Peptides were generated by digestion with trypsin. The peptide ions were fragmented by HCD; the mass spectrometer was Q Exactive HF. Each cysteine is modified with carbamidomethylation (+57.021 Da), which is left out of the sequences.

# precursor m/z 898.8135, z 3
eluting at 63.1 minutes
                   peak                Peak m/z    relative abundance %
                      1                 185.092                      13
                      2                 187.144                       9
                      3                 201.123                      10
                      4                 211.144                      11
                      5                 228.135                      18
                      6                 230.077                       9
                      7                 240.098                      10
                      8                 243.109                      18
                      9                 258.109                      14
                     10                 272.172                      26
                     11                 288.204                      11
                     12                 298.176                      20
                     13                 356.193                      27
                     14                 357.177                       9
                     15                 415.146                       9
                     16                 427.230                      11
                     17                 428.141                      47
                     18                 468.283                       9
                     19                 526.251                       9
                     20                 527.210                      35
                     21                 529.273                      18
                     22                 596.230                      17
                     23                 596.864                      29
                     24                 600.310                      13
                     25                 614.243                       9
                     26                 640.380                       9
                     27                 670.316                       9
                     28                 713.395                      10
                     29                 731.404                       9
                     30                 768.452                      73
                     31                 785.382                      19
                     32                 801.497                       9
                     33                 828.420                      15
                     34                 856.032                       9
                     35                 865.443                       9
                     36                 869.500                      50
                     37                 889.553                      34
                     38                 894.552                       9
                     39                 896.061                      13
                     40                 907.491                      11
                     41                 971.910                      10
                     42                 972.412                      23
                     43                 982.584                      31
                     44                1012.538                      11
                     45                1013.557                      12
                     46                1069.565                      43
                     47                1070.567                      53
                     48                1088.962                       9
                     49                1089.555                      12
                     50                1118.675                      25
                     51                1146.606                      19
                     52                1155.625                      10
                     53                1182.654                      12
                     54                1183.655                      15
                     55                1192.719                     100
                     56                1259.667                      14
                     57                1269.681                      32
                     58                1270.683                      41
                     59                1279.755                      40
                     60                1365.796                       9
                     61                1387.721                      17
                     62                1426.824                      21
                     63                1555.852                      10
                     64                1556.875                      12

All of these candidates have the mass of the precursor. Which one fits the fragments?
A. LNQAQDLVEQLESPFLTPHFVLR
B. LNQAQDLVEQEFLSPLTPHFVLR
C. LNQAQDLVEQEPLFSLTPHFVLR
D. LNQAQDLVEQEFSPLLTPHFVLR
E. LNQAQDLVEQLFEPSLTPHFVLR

D, LNQAQDLVEQEFSPLLTPHFVLR.

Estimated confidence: confident, 99%
Identified fragments: b(2) 228.135, y(2) 288.204, int SPL 298.176, b(3) 356.193, int QDL 357.177, b(4) 427.230, y(10)^2 596.864, y(11)^2 640.380, b(6) 670.316, y(6) 768.452, b(8)-17 865.443, y(7) 869.500, y(8) 982.584, y(18)^2 1070.567, y(10) 1192.719, y(11) 1279.755, y(12) 1426.824, y(13) 1555.852